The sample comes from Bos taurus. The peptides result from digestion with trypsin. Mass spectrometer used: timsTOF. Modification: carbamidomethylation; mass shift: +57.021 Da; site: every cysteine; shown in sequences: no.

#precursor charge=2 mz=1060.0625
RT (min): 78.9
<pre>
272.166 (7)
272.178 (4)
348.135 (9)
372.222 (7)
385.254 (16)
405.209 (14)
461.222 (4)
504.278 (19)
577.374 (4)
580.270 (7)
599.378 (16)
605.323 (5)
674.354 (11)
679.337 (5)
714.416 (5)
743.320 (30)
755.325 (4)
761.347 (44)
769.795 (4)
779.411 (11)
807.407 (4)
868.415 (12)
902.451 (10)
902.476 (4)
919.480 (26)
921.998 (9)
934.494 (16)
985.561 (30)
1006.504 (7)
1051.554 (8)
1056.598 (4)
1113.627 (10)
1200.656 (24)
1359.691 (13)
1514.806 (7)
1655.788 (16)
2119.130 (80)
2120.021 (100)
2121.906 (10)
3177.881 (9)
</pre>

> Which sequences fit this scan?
{"LYQVTSNISGAGTLDLTLPR": "confident, 99%"}

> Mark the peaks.
parent 2119.130; y9 985.561; b8 919.480; y12 1200.656; b4 504.278; y5 599.378; y3 385.254; b3 405.209; b6-H2O 674.354; b8-NH3 902.451; y11 1113.627; y18^2 921.998; parent-NH3^2 1051.554; y2 272.166; b9 1006.504; y15 1514.806; b5 605.323; y6 714.416; y10 1056.598

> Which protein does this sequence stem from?
Rho guanine nucleotide exchange factor 37 (ARHGEF37, F1MJ96), residues 509 to 528.